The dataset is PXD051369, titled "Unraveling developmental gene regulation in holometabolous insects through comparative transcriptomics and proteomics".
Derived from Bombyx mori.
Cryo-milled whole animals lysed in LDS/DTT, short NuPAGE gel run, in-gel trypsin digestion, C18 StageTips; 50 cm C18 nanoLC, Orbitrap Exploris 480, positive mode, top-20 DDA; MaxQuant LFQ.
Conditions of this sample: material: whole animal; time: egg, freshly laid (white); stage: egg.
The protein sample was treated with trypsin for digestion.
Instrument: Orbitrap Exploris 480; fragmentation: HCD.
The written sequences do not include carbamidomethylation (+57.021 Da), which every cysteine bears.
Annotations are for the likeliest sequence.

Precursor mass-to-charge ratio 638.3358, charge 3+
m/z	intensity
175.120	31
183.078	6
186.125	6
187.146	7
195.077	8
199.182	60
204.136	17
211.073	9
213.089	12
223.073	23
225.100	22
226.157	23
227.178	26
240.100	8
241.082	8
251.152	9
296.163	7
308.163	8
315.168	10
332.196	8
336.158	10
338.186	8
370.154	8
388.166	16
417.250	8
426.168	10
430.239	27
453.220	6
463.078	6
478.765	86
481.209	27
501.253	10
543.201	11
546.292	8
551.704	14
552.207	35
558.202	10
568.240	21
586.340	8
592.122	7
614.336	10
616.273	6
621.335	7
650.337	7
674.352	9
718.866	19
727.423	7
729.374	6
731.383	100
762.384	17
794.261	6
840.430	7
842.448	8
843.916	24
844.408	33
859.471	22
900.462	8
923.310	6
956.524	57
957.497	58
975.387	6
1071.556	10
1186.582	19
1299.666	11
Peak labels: 175.12 (y1 +R); 417.25 (y3 +IE); 546.29 (y4 +E); 674.35 (y5 +Q); 859.47 (y7 +KG); 430.24 (y7++); 956.52 (y8 +P); 478.77 (y8++); 1071.56 (y9 +D); 1186.58 (y10 +D); 1299.67 (y11 +L); 650.34 (y11++); 718.87 (y12++ +H); 762.38 (y13++ +S); 843.92 (y14++ +Y); 900.46 (y15++ +L); 227.18 (b2 +IL); 614.34 (b5 +YSH); 727.42 (b6 +L); 842.45 (b7 +D); 199.18 (a2); 586.34 (a5); 186.13 (internal KG); 213.09 (internal DP); 225.10 (internal SH); 226.16 (internal PK); 251.15 (internal HL); 338.19 (internal SHL); 370.15 (internal YSH-H2O); 388.17 (internal YSH); 481.21 (internal HLDD); 501.25 (internal LYSH)
Proposed peptide: ILYSHLDDPKGQEIER (prob. 99%)
Modified residues: none
Share of listed intensity explained: 56%
Backbone bonds with an ion: 13 of 15
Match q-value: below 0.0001
Protein match: Aconitate hydratase, mitochondrial (A0A8R1WL36)
Species: Bombyx mori
Measured neutral mass: 1911.986 Da
Order not shown by the fragments: K10-G11, I14-E15